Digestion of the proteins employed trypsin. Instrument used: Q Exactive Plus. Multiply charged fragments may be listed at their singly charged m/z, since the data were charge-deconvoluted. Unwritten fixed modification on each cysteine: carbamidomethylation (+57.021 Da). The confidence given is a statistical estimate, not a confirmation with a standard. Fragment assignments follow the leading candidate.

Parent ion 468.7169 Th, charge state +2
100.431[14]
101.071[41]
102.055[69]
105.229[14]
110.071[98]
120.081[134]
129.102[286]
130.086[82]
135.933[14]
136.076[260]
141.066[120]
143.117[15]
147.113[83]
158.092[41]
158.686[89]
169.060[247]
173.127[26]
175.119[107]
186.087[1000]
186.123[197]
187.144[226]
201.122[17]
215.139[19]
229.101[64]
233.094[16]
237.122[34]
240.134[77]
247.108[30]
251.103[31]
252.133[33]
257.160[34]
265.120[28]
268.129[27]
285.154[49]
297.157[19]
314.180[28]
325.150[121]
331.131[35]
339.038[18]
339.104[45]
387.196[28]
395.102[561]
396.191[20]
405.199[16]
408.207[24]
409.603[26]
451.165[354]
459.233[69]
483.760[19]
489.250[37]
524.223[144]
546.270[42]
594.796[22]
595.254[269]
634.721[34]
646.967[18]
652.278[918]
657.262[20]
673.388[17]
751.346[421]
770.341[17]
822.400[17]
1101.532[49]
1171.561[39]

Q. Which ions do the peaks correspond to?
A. 147.113 [y_1 +K], 652.278 [y_6], 751.346 [y_7 +V], 186.087 [b_2 +NA], 285.154 [b_3 +V], 129.102 [y_1-H2O], 130.086 [y_1-NH3], 169.060 [b_2-NH3], 268.129 [b_3-NH3], 158.092 [a_2], 257.160 [a_3], 102.055 [E immonium]

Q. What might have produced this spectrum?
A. NAVSSEDSK (98%)

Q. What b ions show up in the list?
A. b2 and b3.